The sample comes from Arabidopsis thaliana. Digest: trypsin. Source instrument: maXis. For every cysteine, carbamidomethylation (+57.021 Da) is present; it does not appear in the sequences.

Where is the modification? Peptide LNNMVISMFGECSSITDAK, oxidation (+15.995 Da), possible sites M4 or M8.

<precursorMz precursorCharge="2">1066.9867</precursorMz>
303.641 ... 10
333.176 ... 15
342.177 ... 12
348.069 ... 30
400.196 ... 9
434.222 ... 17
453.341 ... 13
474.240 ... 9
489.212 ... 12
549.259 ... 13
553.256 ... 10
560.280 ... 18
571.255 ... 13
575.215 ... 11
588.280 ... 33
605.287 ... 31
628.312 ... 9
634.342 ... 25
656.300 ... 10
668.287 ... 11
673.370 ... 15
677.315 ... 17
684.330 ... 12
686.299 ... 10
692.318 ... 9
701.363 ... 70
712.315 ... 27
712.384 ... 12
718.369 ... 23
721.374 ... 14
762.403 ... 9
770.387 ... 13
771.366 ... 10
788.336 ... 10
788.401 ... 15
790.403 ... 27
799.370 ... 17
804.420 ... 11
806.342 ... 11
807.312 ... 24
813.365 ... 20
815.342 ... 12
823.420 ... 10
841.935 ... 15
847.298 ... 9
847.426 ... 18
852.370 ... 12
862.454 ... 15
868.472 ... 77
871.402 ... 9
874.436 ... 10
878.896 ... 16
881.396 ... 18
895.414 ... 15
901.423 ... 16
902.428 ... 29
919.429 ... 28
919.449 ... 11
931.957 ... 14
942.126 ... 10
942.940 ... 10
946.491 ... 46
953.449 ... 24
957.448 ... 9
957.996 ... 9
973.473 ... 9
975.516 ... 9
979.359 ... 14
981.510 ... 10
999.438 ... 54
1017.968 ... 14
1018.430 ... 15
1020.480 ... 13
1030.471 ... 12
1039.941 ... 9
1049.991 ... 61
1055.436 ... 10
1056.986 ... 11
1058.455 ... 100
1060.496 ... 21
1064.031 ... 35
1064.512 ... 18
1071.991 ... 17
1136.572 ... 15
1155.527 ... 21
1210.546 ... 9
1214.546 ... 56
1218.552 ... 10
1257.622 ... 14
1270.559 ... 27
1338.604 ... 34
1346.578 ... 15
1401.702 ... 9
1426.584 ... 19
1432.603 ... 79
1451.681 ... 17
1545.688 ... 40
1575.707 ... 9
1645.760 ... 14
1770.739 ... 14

A modification at M4 accounts for b6 at 701.363, y13 at 1432.603 and y14 at 1545.688, whereas one at M8 does not. LNNM(ox)VISMFGECSSITDAK, with M4 as the site.

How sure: 99%
Labelled peaks: 1058.455 -> precursor-NH3²⁺; 1432.603 -> y13; 701.363 -> b6; 1214.546 -> y11; 1545.688 -> y14; 588.280 -> b5; 919.429 -> b8; 634.342 -> y6; 881.396 -> y8; 434.222 -> y4; 901.423 -> b8-H2O; 673.370 -> a6; 788.401 -> b7; 333.176 -> y3; 721.374 -> y7; 770.387 -> b7-H2O; 571.255 -> b5-NH3; 342.177 -> b3; 489.212 -> b4; 684.330 -> b6-NH3; 771.366 -> b7-NH3; 474.240 -> internal NM(ox)VI